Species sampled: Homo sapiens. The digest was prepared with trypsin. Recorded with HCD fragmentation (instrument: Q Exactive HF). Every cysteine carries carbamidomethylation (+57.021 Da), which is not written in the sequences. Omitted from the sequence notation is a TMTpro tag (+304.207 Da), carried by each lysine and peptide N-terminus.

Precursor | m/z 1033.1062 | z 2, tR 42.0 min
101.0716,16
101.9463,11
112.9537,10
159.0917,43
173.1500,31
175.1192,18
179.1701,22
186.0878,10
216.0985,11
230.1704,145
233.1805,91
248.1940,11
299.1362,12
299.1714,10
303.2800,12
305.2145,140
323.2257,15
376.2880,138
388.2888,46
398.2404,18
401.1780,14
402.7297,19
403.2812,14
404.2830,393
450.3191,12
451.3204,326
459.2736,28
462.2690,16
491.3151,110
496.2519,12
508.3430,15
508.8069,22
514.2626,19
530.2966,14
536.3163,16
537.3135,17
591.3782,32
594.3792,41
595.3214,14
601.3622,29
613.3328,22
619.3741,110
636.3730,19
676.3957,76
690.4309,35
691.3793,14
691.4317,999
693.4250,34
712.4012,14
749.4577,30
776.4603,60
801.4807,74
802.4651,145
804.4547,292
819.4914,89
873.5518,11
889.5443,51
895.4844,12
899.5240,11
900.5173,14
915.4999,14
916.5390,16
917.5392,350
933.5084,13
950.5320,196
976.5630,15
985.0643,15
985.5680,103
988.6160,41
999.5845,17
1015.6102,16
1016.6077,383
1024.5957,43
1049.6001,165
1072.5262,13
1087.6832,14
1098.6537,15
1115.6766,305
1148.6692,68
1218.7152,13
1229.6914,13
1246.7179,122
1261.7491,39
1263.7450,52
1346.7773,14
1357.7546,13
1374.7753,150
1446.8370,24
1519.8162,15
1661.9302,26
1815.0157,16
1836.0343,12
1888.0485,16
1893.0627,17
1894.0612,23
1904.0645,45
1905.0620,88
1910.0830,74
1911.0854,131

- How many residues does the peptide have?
  Residue count: 13.

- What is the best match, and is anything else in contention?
  VSQGQLVVMQPE(me)K
Est. probability: 90%

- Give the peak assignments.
  101.0716 is immonium Q, 186.0878 is internal QG, 216.0985 is internal SQ, 299.1714 is internal GQL, 305.2145 is whole tag, 376.2880 is a1, 398.2404 is internal GQLV, 401.1780 is internal SQGQ, 404.2830 is b1, 451.3204 is y1, 491.3151 is b2, 591.3782 is a3, 594.3792 is y2, 601.3622 is b3-H2O, 619.3741 is b3, 676.3957 is b4, 691.4317 is y3, 776.4603 is a5, 801.4807 is y4-H2O, 802.4651 is y4-NH3, 804.4547 is b5, 819.4914 is y4, 889.5443 is a6, 899.5240 is b6-H2O, 900.5173 is b6-NH3, 917.5392 is b6, 933.5084 is y5-NH3, 950.5320 is y5, 988.6160 is a7, 999.5845 is b7-NH3, 1016.6077 is b7, 1024.5957 is precursor-NH3 2+, 1049.6001 is y6, 1087.6832 is a8, 1098.6537 is b8-NH3, 1115.6766 is b8, 1148.6692 is y7, 1218.7152 is a9, 1229.6914 is b9-NH3, 1246.7179 is b9, 1261.7491 is y8, 1346.7773 is a10, 1357.7546 is b10-NH3, 1374.7753 is b10, 1446.8370 is y10, 1661.9302 is y12